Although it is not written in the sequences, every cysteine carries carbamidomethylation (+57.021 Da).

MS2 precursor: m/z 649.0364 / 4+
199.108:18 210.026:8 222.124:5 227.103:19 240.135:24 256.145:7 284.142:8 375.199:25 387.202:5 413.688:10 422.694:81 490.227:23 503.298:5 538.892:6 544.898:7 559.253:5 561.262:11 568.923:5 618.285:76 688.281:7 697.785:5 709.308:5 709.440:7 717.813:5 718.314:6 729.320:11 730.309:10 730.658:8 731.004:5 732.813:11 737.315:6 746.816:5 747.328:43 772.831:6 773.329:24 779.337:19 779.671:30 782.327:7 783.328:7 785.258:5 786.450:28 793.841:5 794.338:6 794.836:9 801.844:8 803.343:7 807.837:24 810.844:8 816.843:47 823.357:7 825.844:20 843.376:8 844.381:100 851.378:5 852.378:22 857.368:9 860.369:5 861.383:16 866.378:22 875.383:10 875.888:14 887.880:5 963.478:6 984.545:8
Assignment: EKFGDELETAYLESVPEGADAER plus a calcium ion in place of two protons (+37.947 Da), site not determined
Est. probability: 90%
Fragment ions: [(375.199, "y3"), (490.227, "y4"), (561.262, "y5"), (618.285, "y6"), (747.328, "y7"), (844.381, "y8"), (422.694, "y8++"), (737.315, "y13++"), (772.831, "y14++"), (823.357, "y15++"), (887.880, "y16++"), (782.327, "b13++"), (825.844, "b14++"), (875.383, "b15++"), (729.320, "y7-H2O"), (413.688, "y8-H2O++"), (240.135, "b2-H2O"), (387.202, "b3-H2O"), (559.253, "b5-H2O"), (773.329, "b13-H2O++"), (816.843, "b14-H2O++"), (866.378, "b15-H2O++"), (199.108, "PE-CO internal"), (227.103, "PE internal"), (875.888, "b15++ M+1")]

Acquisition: Proteolytic enzyme: trypsin. Instrument = Q Exactive.